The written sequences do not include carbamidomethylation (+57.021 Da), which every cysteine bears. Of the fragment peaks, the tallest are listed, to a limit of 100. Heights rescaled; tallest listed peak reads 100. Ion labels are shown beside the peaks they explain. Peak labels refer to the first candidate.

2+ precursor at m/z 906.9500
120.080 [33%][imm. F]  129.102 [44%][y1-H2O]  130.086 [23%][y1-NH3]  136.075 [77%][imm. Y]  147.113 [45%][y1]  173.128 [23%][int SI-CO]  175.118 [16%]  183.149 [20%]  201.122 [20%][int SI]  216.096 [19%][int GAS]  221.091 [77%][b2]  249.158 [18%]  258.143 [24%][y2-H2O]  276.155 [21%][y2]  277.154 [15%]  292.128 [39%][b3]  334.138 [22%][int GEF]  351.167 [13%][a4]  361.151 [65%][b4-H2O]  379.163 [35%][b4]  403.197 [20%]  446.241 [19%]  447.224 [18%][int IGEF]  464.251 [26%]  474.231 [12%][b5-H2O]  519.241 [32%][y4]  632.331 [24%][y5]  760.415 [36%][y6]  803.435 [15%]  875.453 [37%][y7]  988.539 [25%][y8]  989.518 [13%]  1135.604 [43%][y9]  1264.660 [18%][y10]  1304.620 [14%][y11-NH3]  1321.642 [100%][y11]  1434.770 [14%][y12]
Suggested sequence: YGASIGEFIDKLNEEK
Assignment confidence: near certain
Modifications: none | Theoretical neutral mass: 1811.8941 Da | Mass error: -4.8 ppm | Explained intensity: 86% | Source protein: ATP synthase peripheral stalk subunit b, mitochondrial (Atp5pb, P19511) | Organism: Rattus norvegicus | Stretches of unproven order: Y1-G2, N13-E14

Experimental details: Sample species: Rattus norvegicus. The sample was digested using trypsin. The instrument used was Q Exactive.